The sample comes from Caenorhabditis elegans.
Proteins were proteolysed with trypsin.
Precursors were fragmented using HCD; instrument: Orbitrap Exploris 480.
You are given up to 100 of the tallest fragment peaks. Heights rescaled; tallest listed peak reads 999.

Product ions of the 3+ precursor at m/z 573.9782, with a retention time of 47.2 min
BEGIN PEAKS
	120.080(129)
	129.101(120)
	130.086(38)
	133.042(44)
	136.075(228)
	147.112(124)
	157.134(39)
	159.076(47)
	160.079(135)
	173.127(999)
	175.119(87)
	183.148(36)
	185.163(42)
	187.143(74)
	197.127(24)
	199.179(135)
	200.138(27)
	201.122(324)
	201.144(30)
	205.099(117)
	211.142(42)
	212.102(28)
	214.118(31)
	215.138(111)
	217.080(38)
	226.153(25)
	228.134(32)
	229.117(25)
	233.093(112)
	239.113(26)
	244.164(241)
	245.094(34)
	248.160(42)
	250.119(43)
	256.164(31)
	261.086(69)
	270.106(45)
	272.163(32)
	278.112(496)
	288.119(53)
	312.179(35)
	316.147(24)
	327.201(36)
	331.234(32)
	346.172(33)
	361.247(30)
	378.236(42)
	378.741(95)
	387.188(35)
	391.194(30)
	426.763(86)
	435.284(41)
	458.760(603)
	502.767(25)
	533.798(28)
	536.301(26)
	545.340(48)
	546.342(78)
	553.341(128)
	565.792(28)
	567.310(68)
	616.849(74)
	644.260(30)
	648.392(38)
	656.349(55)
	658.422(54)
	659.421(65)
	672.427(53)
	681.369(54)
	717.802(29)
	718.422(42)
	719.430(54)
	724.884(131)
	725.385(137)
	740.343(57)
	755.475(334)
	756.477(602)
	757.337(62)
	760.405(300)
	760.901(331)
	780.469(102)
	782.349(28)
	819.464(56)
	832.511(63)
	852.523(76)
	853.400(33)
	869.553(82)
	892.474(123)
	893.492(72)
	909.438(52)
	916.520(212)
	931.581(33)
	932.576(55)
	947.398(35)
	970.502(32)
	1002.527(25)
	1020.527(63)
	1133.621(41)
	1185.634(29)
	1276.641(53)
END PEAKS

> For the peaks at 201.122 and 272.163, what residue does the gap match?
The spacing comes out at 71.041. That corresponds to alanine (A), residue mass 71.037.

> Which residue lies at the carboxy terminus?
That is lysine (K).

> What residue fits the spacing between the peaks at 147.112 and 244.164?
For a gap of 97.052, the match is proline (P), with residue mass 97.053.

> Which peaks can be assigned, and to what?
120.08 (immonium F), 129.10 (y1-H2O), 130.09 (y1-NH3), 147.11 (y1), 173.13 (a2), 201.12 (b2), 226.15 (y2-H2O), 244.16 (y2), 270.11 (int ASE-H2O), 272.16 (b3), 288.12 (int ASE), 316.15 (int SEV), 387.19 (int ASEV), 567.31 (y9++), 616.85 (y10++), 656.35 (y5), 681.37 (y11++), 724.88 (y12++), 725.39 (y12++ isotope), 760.41 (y13++), 760.90 (y13++ isotope), 892.47 (y7), 1020.53 (y8), 1133.62 (y9)

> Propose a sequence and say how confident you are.
SLASEVLQHVQFHPK, probability 0.99

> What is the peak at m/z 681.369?
The peak at m/z 681.369 comes from y11++, that is, the last 11 residues (EVLQHVQFHPK), charge 2+.

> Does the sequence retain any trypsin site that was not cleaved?
No missed sites.

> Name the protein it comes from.
Exocyst complex component 3 (sec-6, Q19262), residues 742 to 756.